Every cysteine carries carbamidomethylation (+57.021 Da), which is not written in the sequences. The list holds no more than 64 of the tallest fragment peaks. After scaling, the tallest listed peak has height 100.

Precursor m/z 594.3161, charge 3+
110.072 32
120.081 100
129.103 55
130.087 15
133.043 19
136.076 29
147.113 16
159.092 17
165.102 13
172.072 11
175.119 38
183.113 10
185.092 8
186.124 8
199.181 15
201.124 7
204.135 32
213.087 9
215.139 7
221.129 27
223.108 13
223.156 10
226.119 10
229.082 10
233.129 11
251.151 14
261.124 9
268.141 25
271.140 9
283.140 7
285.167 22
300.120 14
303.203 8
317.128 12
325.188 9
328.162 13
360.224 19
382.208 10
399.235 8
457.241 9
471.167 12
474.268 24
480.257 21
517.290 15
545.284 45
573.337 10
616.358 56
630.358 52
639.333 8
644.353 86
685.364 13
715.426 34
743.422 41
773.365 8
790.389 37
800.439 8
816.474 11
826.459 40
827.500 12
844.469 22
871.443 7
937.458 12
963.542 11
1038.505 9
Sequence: QRPYVVTFCGVNGVGK
Estimated probability: 90%
PTMs: only the fixed ones | Molecular formula: C79H125N23O22S | Precursor error: +9.8 ppm | Explained intensity: 72% | Bond coverage: 13 of 15 | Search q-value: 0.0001
Ion assignments:
mz,ion
120.081,Imm-F
644.353,b5
616.358,a5
129.103,y1-H2O
630.358,y7
545.284,b4
743.422,b6
826.459,b7-H2O
790.389,y8
715.426,a6
204.135,y2
136.076,Imm-Y
268.141,b2-NH3
474.268,y5
285.167,b2
844.469,b7
133.043,Imm-C(cam)
360.224,y4
147.113,y1
517.290,a4
130.087,y1-NH3
328.162,int. GVNG
937.458,y9
317.128,int. CGV
233.129,int. PY-CO
172.072,int. NG
816.474,a7
573.337,y6
183.113,int. VT-H2O
261.124,int. PY
457.241,y5-NH3
271.140,int. GVN
1038.505,y10
186.124,y2-H2O
303.203,y3
773.365,y8-NH3
201.124,int. VT

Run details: Derived from Mus musculus. Experimental condition: strain: C57BL/6J; material: isolated lung alveolar type 2 cells; genotype: Sftpc I73T knock-in with Emc3 deletion in AT2 cells (I73T/CreERT;Emc3 flox/flox). The protease used was trypsin. Spectra were acquired by HCD fragmentation; the instrument was Q Exactive HF.